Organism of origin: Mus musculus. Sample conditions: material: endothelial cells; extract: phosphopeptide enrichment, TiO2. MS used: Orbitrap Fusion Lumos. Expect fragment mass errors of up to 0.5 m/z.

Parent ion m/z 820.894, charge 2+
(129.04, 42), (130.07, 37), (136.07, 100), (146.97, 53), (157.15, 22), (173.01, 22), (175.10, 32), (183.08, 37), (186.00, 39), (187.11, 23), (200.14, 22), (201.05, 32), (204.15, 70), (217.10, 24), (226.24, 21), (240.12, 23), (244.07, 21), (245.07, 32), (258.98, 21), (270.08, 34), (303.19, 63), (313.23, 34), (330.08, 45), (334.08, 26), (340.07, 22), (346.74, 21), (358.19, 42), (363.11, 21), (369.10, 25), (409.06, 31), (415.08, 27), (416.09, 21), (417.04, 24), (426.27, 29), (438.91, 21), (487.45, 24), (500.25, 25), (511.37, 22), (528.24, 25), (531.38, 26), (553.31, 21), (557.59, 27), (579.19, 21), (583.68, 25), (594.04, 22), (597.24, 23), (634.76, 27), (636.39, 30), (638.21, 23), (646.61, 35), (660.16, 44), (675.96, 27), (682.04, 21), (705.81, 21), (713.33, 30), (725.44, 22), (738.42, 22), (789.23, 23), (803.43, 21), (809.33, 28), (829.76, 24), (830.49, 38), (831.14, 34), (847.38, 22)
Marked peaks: 204.15 [y2] | 303.19 [y3] | 146.97 [y1 or a2] | 129.04 [y1-18] | 830.49 [y8] | 270.08 [b3-18] | 175.10 [b2] | 713.33 [b7-98] | 531.38 [y5 or b5] | 157.15 [b2-18]
Possible sequences: {"SSLNES[Phospho]LGLEDLVGK": "likely", "SS[Phospho]LNESLGLEDLVGK": "long shot", "S[Phospho]SLNESLGLEDLVGK": "long shot"}
The peaks do not settle the modification site.